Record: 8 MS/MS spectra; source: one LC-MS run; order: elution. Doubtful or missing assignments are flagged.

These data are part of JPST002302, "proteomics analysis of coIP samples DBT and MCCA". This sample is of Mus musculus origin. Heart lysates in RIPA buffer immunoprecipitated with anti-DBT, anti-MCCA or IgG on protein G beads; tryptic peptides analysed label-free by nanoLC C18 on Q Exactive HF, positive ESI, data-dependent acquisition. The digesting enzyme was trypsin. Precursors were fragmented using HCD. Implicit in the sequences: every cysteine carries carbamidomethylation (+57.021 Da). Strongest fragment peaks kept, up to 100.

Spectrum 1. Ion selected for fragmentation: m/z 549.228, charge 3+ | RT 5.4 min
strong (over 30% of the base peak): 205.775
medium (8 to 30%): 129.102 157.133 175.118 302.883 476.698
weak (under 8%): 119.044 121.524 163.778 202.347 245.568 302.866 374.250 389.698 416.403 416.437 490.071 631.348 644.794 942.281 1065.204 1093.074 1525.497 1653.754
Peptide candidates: unassigned

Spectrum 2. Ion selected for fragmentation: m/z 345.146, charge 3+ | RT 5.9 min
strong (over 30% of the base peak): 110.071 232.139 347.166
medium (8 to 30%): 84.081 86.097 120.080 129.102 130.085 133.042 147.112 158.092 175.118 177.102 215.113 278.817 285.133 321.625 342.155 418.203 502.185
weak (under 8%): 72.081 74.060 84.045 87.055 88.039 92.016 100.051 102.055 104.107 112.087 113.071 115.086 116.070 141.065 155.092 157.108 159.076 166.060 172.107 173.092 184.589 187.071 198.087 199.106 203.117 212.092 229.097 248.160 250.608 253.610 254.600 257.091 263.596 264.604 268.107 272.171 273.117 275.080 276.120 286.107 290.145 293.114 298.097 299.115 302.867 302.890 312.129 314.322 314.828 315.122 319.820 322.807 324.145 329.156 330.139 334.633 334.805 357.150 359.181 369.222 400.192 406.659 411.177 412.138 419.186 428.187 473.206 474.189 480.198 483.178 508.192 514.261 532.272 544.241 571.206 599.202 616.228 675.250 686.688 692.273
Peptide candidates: unassigned

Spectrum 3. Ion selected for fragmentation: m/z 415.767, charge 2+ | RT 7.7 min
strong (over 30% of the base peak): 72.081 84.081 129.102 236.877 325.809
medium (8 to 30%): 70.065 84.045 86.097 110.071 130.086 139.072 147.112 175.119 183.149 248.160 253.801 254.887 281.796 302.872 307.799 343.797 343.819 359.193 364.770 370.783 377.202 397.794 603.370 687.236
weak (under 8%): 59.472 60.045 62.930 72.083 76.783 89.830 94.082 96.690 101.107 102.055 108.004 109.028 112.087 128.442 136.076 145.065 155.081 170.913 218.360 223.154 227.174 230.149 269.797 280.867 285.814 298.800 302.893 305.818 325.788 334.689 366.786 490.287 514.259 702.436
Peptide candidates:
  KVLLETK (prob. 0.90)
Peak labels: 147.112 is y1+ +K | 248.160 is y2+ +T | 377.202 is y3+ +E | 490.287 is y4+ +L | 603.370 is y5+ +L | 702.436 is y6+ +V | 129.102 is y1-H2O+ | 130.086 is y1-NH3+ | 230.149 is y2-H2O+ | 359.193 is y3-H2O+ | 101.107 is a1+ | 72.081 is immonium V | 84.045 is immonium E-H2O | 84.081 is immonium K-NH3 | 86.097 is immonium L/I | 102.055 is immonium E

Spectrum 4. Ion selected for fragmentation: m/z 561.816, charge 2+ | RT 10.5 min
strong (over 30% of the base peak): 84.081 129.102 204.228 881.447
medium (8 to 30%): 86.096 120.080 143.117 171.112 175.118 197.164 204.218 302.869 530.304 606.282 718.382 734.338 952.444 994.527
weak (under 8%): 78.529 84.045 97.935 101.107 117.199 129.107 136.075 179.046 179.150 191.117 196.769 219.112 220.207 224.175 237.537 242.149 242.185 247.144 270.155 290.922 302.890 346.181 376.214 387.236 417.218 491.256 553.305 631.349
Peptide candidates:
  KIYSTLAGNR (prob. 0.99)
Peak labels: 175.118 is y1+ +R | 346.181 is y3+ +GN | 417.218 is y4+ +A | 530.304 is y5+ +L | 631.349 is y6+ +T | 718.382 is y7+ +S | 881.447 is y8+ +Y | 994.527 is y9+ +I | 242.185 is b2+ +KI | 224.175 is b2-H2O+ | 387.236 is b3-H2O+ | 101.107 is a1+ | 553.305 is prec-NH3++ | 242.149 is int(LAG) | 84.081 is immonium K-NH3 | 86.096 is immonium L/I | 136.075 is immonium Y

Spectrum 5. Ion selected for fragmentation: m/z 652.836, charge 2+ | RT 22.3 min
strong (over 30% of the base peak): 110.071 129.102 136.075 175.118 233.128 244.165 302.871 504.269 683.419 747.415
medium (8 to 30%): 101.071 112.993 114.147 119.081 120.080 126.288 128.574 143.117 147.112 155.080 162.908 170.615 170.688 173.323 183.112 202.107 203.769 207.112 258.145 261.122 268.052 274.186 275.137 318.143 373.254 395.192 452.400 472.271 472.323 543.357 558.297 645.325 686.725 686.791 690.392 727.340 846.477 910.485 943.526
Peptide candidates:
  (pyro)-QSVPYGM(ox)AVVVR (prob. 0.99)
Peak labels: 175.118 is y1+ +R | 274.186 is y2+ +V | 373.254 is y3+ +V | 472.323 is y4+ +V | 543.357 is y5+ +A | 690.392 is y6+ +M(ox) | 747.415 is y7+ +G | 910.485 is y8+ +Y | 504.269 is y9++ +P | 395.192 is b4+ | 683.419 is y7-CH4SO+ | 846.477 is y8-CH4SO+ | 943.526 is y9-CH4SO+ | 472.271 is y9-CH4SO++ | 318.143 is int(PYG) | 101.071 is immonium Q | 136.075 is immonium Y

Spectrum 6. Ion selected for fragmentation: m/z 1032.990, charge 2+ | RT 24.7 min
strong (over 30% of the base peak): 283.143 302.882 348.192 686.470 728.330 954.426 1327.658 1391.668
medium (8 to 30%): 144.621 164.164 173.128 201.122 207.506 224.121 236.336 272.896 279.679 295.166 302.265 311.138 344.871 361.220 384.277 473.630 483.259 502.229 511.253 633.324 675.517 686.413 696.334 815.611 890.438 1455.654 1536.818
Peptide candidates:
  SIFYVPEM(ox)KPSM(ox)FDVSR (prob. 0.90)
Peak labels: 361.220 is y3+ +VSR | 954.426 is y8+ | 1455.654 is y12+ | 728.330 is y12++ | 201.122 is b2+ +SI | 348.192 is b3+ +F | 511.253 is b4+ +Y | 890.438 is y8-CH4SO+ | 696.334 is y12-CH4SO++ | 173.128 is a2+ | 483.259 is a4+ | 502.229 is int(PEM(ox)K)

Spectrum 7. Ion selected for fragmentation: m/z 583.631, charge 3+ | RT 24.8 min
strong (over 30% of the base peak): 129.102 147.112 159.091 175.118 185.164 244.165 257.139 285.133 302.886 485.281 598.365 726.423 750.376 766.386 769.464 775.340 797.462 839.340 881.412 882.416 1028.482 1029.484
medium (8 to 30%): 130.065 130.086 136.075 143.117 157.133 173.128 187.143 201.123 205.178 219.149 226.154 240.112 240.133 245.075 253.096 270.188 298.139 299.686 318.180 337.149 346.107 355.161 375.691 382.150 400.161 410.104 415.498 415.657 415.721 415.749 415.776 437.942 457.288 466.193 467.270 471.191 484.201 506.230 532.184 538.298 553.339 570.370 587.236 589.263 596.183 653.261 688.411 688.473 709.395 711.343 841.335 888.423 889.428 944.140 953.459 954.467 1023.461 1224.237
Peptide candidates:
  RINTLQAIWM(ox)M(ox)DPK (prob. 0.99)
Peak labels: 147.112 is y1+ +K | 244.165 is y2+ +P | 506.230 is y4+ +M(ox)D | 653.261 is y5+ +M(ox) | 839.340 is y6+ +W | 1023.461 is y8+ +AI | 485.281 is b4+ | 598.365 is b5+ +L | 299.686 is b5++ | 726.423 is b6+ +Q | 797.462 is b7+ +A | 129.102 is y1-H2O+ | 130.086 is y1-NH3+ | 226.154 is y2-H2O+ | 589.263 is y5-CH4SO+ | 775.340 is y6-CH4SO+ | 888.423 is y7-CH4SO+ | 467.270 is b4-H2O+ | 709.395 is b6-NH3+ | 457.288 is a4+ | 570.370 is a5+ | 769.464 is a7+ | 410.104 is int(M(ox)M(ox)D) | 596.183 is int(WM(ox)M(ox)D) | 159.091 is immonium W | 889.428 is y7-CH4SO+ 13C

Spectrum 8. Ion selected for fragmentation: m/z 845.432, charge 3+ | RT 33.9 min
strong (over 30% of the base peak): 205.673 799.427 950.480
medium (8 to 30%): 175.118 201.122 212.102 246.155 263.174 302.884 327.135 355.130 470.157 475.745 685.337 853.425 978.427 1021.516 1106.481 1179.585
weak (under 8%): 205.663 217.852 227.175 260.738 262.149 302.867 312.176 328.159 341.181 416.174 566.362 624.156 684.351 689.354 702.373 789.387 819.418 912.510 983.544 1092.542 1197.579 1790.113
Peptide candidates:
  LSSAAEAAIVVLDDSAAPPAPFEHR (prob. 0.90)
Peak labels: 175.118 is y1+ +R | 312.176 is y2+ +H | 685.337 is y5+ +PFE | 853.425 is y7+ +PA | 950.480 is y8+ +P | 475.745 is y8++ | 1021.516 is y9+ +A | 1179.585 is y11+ +SA | 201.122 is b2+ +LS | 341.181 is b4-H2O+